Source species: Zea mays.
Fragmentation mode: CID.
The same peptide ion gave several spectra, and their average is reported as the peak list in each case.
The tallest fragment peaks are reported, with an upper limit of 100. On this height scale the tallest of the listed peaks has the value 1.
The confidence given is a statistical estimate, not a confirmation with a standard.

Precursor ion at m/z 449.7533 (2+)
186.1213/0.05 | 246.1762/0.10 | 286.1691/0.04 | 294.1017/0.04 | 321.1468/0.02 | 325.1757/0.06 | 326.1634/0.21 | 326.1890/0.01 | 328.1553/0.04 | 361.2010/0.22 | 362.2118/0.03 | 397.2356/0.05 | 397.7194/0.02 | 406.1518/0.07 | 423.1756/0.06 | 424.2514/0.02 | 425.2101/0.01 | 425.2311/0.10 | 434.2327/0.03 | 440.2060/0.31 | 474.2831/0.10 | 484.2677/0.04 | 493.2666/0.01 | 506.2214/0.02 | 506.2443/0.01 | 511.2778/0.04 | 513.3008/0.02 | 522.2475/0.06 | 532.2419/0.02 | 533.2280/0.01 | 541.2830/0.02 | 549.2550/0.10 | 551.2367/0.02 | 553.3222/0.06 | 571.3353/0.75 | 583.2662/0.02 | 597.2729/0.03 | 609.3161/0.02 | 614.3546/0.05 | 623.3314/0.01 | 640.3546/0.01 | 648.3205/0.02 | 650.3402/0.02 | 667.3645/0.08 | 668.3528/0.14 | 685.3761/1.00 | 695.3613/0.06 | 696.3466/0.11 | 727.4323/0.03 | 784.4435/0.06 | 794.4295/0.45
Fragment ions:
246.1762 y2
361.2010 y3
474.2831 y4
571.3353 y5
286.1691 y5²⁺
685.3761 y6
784.4435 y7
328.1553 b3
425.2101 b4
553.3222 y5-H2O
667.3645 y6-H2O
668.3528 y6-NH3
186.1213 a2
325.1757 internal NPI
326.1634 internal PID
424.2514 internal VNPI
425.2311 internal PIDV
440.2060 internal NPID
Peptide call: NVNPIDVK
Reliability: high, 99%
Molecular formula: C39H67N11O13
Theoretical neutral mass: 897.4920 Da
Intensity explained: 69%
Residues whose order the peaks leave open: V7-K8